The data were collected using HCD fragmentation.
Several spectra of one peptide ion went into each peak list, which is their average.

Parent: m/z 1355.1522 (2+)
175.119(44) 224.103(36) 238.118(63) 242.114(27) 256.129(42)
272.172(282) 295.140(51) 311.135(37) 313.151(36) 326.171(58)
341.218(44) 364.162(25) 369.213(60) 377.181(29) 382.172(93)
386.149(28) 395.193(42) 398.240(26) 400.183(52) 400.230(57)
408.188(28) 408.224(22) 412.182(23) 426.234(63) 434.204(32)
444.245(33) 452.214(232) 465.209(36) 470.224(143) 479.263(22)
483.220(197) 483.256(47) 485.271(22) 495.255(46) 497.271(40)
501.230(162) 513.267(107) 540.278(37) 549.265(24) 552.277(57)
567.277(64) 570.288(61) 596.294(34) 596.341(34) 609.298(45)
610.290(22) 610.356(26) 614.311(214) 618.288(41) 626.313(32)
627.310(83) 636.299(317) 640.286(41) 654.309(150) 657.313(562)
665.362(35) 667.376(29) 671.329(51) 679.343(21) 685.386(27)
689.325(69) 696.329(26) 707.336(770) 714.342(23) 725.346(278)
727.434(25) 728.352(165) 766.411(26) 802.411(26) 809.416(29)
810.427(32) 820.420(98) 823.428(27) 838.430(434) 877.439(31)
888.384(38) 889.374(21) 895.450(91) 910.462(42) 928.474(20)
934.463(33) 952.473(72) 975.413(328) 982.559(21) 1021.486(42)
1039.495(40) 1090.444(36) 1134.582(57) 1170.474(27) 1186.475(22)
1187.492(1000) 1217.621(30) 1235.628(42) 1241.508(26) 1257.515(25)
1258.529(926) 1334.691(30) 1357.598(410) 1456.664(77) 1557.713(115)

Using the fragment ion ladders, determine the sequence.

Taking the precursor at m/z 1355.1522 with its charge of 2+, we get a neutral mass of 2708.290 Da.

The y series is read from the C-terminus and starts from water plus a proton (19.018):
y1 175.119: +156.101 = R
y2 272.172: +97.053 = P
y3 400.230: +128.058 = Q
y5 657.313: +257.083 = possibly E + Q
y6 728.352: +71.039 = A
y 888.384: +160.032 = possibly C + G
y 975.413: +87.029 = S
y 1090.444: +115.031 = D
y 1187.492: +97.048 = P
y 1258.529: +71.037 = A
y 1357.598: +99.069 = V
y 1456.664: +99.066 = V
y 1557.713: +101.049 = T
Subtracting the last y ion from MH+: 1151.58 = an unread stretch

b series | from N-terminus | start H+ (1.007):
b 326.171: +325.164 = an unread stretch
b 470.224: +144.053 = possibly G + S
b 567.277: +97.053 = P
b 654.309: +87.032 = S
b 725.346: +71.037 = A
b 838.430: +113.084 = L/I
b 895.450: +57.020 = G
b 952.473: +57.023 = G

Between the cleavages of b 952.473 and y 1557.713, by the precursor mass: 200.12 = possibly L/I + S, or T + V

These steps get as far as <gap 325.164><gap 144.053>PSALGG<gap 200.12>TVVAPDS<gap 160.032>A<gap 257.083>QPR, leaving the gaps open. Leu and Ile weigh the same, so both are written L.

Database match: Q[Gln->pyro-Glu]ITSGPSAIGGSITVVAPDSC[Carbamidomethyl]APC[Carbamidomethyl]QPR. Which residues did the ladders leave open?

Q[Gln->pyro-Glu]IT weighs 325.164, for the gap of 325.164.
SG weighs 144.053, for the gap of 144.053.
SI weighs 200.116, for the gap of 200.12.
C[Carbamidomethyl] weighs 160.031, for the gap of 160.032.
PC[Carbamidomethyl] weighs 257.083, for the gap of 257.083.
Calculated mass 2708.290 Da; observed 2708.290 Da.

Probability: 99%
Ion assignments: y1 at 175.119; int SGP-H2O at 224.103; int PSA-H2O at 238.118; int SGP at 242.114; int PSA at 256.129; y2 at 272.172; int GPSA at 313.151; b3 at 326.171; int PSAI at 369.213; int PC[Carbamidomethyl]Q at 386.149; b4-H2O at 395.193; y3 at 400.230; int PSAIG at 426.234; b5-H2O at 452.214; b5 at 470.224; int PSAIGG at 483.256; b6-H2O at 549.265; b6 at 567.277; a7 at 626.313; b7-H2O at 636.299; y5-NH3 at 640.286; b7 at 654.309; y5 at 657.313; b8-H2O at 707.336; b8 at 725.346; y6 at 728.352; a9 at 810.427; b9-H2O at 820.420; b9 at 838.430; b10-H2O at 877.439; y7 at 888.384; y7 iso1 at 889.374; b10 at 895.450; b11-H2O at 934.463; b11 at 952.473; y8 at 975.413; b12-H2O at 1021.486; y9 at 1090.444; b13-H2O at 1134.582; y10-NH3 at 1170.474; y10 at 1187.492; b14-H2O at 1235.628; y11-NH3 at 1241.508; y11 at 1258.529; b15-H2O at 1334.691; y12 at 1357.598; y13 at 1456.664; y14 at 1557.713